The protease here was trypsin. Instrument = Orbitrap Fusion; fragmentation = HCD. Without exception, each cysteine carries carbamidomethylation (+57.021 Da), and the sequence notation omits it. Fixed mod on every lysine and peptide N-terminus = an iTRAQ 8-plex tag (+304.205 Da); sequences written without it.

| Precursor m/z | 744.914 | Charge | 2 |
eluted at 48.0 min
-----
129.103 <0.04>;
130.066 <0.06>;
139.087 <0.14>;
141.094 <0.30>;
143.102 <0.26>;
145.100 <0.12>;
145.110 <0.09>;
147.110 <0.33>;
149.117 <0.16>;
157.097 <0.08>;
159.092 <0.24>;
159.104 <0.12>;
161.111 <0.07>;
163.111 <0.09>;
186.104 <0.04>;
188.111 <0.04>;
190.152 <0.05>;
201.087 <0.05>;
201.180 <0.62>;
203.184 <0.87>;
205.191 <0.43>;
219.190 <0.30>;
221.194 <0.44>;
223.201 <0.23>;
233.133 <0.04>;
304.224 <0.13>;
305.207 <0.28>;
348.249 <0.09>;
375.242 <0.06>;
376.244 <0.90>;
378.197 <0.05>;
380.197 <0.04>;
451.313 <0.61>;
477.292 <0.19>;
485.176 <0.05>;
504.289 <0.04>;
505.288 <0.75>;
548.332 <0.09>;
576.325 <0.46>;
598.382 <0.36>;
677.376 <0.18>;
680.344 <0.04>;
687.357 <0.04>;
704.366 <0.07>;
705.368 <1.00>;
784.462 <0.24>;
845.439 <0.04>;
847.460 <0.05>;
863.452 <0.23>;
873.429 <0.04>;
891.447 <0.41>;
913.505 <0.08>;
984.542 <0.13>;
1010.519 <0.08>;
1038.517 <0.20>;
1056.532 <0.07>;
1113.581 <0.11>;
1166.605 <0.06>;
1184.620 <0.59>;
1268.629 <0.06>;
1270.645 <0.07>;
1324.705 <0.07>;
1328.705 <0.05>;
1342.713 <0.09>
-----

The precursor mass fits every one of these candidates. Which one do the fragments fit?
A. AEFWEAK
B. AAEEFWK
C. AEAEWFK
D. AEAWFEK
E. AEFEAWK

The answer is C, AEAEWFK. The b and y ions that match come to 6 for A, 8 for B, 12 for C, 8 for D and 6 for E.

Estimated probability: 99%
Peak identities:
159.09,imm(W)
201.09,int. EA
348.25,a1
376.24,b1
451.31,y1
477.29,a2
505.29,b2
548.33,a3
576.33,b3
598.38,y2
677.38,a4
687.36,b4-H2O
705.37,b4
784.46,y3
863.45,a5
873.43,b5-H2O
891.45,b5
913.51,y4
984.54,y5
1010.52,a6
1038.52,b6
1113.58,y6